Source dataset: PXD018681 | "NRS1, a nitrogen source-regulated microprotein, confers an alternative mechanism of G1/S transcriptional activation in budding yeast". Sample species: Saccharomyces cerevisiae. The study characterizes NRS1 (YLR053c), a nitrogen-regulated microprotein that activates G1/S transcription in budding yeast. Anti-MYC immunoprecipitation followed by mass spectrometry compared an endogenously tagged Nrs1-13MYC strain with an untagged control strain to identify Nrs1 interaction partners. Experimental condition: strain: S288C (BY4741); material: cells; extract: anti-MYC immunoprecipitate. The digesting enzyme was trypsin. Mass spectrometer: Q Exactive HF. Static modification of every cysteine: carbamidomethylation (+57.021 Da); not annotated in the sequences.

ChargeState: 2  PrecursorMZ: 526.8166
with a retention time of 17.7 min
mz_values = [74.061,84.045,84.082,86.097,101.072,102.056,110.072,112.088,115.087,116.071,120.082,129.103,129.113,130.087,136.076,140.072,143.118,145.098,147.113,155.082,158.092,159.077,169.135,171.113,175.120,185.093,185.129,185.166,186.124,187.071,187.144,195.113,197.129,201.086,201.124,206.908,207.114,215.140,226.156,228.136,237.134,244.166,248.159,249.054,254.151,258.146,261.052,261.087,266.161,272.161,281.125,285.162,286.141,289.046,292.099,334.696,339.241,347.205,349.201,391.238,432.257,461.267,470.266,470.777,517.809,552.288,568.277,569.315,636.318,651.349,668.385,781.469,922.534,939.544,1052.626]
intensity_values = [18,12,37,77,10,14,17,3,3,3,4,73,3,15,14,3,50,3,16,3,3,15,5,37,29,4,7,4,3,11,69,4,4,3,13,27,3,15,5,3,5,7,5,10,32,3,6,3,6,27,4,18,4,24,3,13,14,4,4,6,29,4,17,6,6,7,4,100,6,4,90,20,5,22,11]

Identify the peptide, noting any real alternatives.
IGTIVHKER
Posterior probability: 99%

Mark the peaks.
74.06 is immonium T, 84.05 is immonium E-H2O, 84.08 is immonium K-NH3, 86.10 is immonium L/I, 102.06 is immonium E, 110.07 is immonium H, 112.09 is immonium R-NH3, 129.11 is immonium R, 143.12 is a2, 158.09 is y1-NH3, 159.08 is internal GT, 171.11 is b2, 175.12 is y1, 187.14 is internal TI-CO, 197.13 is internal TI-H2O, 215.14 is internal TI, 237.13 is internal VH, 244.17 is a3, 254.15 is b3-H2O, 258.15 is internal KE, 266.16 is internal HK, 272.16 is b3, 285.16 is y4(2+), 334.70 is y5(2+), 391.24 is y6(2+), 432.26 is y3, 461.27 is y8-H2O(2+), 517.81 is precursor-H2O(2+), 552.29 is y4-NH3, 569.32 is y4, 668.39 is y5, 781.47 is y6, 939.54 is y8, 1052.63 is precursor

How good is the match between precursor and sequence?
Since the calculated m/z is 526.8142, the error works out to +4.6 ppm.